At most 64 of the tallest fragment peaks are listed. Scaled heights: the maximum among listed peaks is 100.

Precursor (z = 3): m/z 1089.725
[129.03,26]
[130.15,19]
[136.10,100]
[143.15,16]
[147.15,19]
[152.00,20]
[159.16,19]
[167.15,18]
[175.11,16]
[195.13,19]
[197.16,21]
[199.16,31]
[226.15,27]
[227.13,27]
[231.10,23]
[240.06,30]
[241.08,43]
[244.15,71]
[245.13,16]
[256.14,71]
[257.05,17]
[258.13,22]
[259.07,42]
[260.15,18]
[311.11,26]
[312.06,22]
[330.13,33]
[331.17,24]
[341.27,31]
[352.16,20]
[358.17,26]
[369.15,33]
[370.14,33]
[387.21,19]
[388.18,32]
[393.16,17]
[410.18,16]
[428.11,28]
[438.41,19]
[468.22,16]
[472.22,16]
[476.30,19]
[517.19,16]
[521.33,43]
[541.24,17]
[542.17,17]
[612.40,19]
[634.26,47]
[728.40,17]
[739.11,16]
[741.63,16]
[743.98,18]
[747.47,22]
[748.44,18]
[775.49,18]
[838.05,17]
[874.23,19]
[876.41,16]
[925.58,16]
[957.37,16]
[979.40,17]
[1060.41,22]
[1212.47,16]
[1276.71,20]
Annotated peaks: no ion series assigned
Call: no confident match
Precursor neutral mass: 3266.153 Da

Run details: Source species: Mus musculus. Mass spectrometer used: Orbitrap Fusion Lumos. Expect fragment mass errors of up to 0.5 m/z.